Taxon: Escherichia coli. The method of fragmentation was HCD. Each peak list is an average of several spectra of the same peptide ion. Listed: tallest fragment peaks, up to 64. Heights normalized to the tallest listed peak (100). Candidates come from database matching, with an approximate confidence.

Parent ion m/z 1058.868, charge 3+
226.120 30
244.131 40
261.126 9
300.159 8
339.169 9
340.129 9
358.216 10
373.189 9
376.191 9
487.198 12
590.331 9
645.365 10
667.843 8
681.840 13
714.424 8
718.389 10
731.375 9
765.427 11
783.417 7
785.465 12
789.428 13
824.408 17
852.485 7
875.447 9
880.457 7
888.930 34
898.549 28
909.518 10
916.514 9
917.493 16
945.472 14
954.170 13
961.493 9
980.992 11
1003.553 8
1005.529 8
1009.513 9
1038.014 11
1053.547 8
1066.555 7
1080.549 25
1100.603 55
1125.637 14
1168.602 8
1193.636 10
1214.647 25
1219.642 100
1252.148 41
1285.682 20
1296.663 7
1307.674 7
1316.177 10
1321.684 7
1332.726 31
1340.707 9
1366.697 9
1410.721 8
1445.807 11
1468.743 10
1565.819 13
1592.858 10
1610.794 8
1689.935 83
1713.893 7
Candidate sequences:
1. E[Glu->pyro-Glu]LLTQMGHLYGHVADELANPSSAILDIER, 90%
Modified residues: cyclisation to pyroglutamate on E1
Chemical formula: C139H220N38O45S
Calculated mass: 3173.5815 Da
Bond coverage: 12 of 28
Order not shown by the fragments: E1-L9, G11-H12, A14-D15, S22-I24, L25-R29
Matched peaks: 645.365 is y(5) | 916.514 is y(8) | 1003.553 is y(9) | 1100.603 is y(10) | 1214.647 is y(11) | 1285.682 is y(12) | 1713.893 is y(16) | 1005.529 is b(9) | 1168.602 is b(10) | 681.840 is b(12) 2+ | 731.375 is b(13) 2+ | 824.408 is b(15) 2+ | 888.930 is b(16) 2+ | 945.472 is b(17) 2+ | 980.992 is b(18) 2+ | 1038.014 is b(19) 2+